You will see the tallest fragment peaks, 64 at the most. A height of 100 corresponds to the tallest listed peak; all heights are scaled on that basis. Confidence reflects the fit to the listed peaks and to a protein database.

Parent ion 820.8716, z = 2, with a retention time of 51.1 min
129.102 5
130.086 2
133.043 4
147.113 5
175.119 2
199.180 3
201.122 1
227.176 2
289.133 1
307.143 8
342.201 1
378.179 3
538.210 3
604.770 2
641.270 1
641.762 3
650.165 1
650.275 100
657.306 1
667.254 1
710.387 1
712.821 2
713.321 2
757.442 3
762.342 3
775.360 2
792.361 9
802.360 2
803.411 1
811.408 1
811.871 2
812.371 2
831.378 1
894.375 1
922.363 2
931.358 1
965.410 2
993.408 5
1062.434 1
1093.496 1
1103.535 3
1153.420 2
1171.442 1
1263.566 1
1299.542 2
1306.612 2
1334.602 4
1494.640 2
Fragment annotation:
147.113	y1 +K
307.143	y2 +C[Carbamidomethyl]
378.179	y3 +A
538.210	y4 +C[Carbamidomethyl]
667.254	y5 +E
931.358	y7 +TY
1299.542	y10 +PRD
650.275	y10^2
227.176	b2 +IL
342.201	b3 +D
710.387	b6 +PRD
1103.535	b9 +TYE
1263.566	b10 +C[Carbamidomethyl]
1334.602	b11 +A
1494.640	b12 +C[Carbamidomethyl]
129.102	y1-H2O
130.086	y1-NH3
289.133	y2-H2O
641.270	y10-H2O^2
641.762	y10-NH3^2
199.180	a2
1306.612	a11
811.871	precursor-H2O^2
762.342	int(PRDTYE)
133.043	imm C(cam)
812.371	precursor-H2O^2 M+1
Proposed sequence: ILDPRDTYEC[Carbamidomethyl]AC[Carbamidomethyl]K 99%
Monoisotopic mass: 1639.7334 Da
Precursor error: -2.9 ppm
Intensity explained: 78%
Bonds covered: 8 of 12
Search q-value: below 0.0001

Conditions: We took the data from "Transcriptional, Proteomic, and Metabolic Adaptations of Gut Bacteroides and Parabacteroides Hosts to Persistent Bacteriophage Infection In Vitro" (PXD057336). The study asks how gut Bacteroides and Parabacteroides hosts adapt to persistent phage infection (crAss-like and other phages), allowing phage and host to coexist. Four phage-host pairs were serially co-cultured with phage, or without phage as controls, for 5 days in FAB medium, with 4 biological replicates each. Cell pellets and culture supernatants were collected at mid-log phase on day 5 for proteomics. Protein digestion was performed with trypsin. Instrument and fragmentation method: Orbitrap Exploris 480, HCD.